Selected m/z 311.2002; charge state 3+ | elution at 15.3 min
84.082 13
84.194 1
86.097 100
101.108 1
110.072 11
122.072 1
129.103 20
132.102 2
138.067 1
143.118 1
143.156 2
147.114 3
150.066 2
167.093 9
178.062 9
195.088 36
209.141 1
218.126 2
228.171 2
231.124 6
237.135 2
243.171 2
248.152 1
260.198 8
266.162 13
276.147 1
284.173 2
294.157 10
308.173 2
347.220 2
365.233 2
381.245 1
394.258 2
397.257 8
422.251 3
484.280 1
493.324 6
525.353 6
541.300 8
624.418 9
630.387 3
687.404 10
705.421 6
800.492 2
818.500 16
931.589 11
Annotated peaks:
- 132.102: y1 +L
- 260.198: y2 +K
- 397.257: y3 +H
- 525.353: y4 +K
- 624.418: y5 +V
- 381.245: y6++ +H
- 818.500: y7 +G
- 308.173: b3 +LGH
- 800.492: b7
- 243.171: y2-NH3
- 143.118: a2
- 931.589: precursor
- 167.093: internal GH-CO
- 195.088: internal GH
- 209.141: internal HV-CO
- 228.171: internal VK
- 237.135: internal HV
- 266.162: internal KH
- 294.157: internal GHV
- 365.233: internal HVK
- 394.258: internal KHK
- 422.251: internal GHVK
- 493.324: internal VKHK
- 84.082: immonium K-NH3
- 86.097: immonium L/I
- 101.108: immonium K
- 110.072: immonium H
Proposed peptides:
1) LGHVKHKL: 99%
Formula: C43H74N14O9 | Theoretical neutral mass: 930.5763 Da | Intensity explained: 77% | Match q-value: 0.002 | Measured neutral mass: 930.579 Da | Stretches of unproven order: none

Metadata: Sample source (organism): Homo sapiens. Recorded for this sample: extract: MHC class I immunoprecipitated peptides. There was no protease digestion in this experiment. MS/MS acquired on orbitrap.